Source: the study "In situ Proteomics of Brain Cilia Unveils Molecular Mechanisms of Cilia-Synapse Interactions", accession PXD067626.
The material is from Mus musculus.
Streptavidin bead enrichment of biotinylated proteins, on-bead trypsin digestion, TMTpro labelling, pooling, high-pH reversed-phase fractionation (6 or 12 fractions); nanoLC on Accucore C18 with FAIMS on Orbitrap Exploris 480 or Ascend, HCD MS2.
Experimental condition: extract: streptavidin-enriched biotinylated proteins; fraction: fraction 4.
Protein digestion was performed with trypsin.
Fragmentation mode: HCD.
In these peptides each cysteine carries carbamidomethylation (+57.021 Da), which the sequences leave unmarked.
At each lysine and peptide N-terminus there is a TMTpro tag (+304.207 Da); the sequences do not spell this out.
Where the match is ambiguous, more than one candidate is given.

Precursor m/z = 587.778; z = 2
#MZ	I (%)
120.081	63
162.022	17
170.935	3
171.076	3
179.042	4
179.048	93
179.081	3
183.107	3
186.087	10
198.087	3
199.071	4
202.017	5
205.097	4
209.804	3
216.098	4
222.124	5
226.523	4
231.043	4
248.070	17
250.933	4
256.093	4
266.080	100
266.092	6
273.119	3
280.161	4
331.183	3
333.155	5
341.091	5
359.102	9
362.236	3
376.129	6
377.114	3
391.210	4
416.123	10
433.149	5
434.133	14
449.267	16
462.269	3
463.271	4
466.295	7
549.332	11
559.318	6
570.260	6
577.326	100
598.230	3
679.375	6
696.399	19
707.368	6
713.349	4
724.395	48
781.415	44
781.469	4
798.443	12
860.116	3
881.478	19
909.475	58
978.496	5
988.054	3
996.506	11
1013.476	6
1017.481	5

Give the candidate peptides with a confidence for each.
GSQFGQSC (almost certain)

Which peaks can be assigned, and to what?
577.326 is b3 | 266.080 is y2 | 179.048 is y1 | 120.081 is imm. F | 909.475 is b6 | 724.395 is b4 | 781.415 is b5 | 696.399 is a4 | 881.478 is a6 | 248.070 is y2-H2O | 449.267 is b2 | 434.133 is y4-NH3 | 549.332 is a3 | 996.506 is b7 | 186.087 is internal-GQ | 707.368 is b4-NH3 | 559.318 is b3-H2O | 376.129 is y3-H2O | 978.496 is b7-H2O | 433.149 is y4-H2O | 333.155 is internal-QFG | 205.097 is internal-FG | 216.098 is internal-SQ | 362.236 is b1 | 273.119 is internal-GQS | 377.114 is y3-NH3 | 198.087 is internal-SQ-H2O | 598.230 is y5